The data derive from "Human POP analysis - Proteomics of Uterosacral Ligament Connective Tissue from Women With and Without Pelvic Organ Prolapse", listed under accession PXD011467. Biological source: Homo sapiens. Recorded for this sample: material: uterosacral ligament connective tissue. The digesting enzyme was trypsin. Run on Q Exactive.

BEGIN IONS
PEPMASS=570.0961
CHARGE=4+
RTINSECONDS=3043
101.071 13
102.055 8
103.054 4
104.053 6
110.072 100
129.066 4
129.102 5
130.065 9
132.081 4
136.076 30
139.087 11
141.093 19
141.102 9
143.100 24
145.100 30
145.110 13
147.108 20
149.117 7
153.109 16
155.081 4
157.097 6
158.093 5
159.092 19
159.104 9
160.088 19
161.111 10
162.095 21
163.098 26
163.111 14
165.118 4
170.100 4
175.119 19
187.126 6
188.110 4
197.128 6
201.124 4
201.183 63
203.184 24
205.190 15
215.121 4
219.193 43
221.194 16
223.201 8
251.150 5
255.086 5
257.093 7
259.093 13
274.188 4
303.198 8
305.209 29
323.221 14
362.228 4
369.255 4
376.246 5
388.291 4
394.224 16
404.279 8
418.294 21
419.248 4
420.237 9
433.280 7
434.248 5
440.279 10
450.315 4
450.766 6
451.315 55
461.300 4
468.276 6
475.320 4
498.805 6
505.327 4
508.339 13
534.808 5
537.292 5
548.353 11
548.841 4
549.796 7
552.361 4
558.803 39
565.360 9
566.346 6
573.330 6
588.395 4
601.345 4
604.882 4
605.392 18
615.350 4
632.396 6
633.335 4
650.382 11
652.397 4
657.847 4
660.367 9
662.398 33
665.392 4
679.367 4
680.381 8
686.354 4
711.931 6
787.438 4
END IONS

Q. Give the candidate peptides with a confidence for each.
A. {"[iTRAQ8plex]-K[iTRAQ8plex]QMVIDVLHPGK[iTRAQ8plex]": "very likely, 90%"}

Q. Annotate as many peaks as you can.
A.
mz,ion
101.071,immonium Q
104.053,immonium M
110.072,immonium H
303.198,y3²⁺
305.209,tag ion
369.255,b1²⁺
451.315,y1
498.805,b3²⁺
508.339,y2
604.882,b5²⁺
605.392,y3
632.396,y9-H2O²⁺
662.398,b6²⁺
711.931,b7²⁺

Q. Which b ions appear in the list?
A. b1, b3, b5, b6 and b7.

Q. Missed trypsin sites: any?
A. The chain stayed uncut after K1, which makes 1.

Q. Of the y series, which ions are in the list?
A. y1, y2 and y3.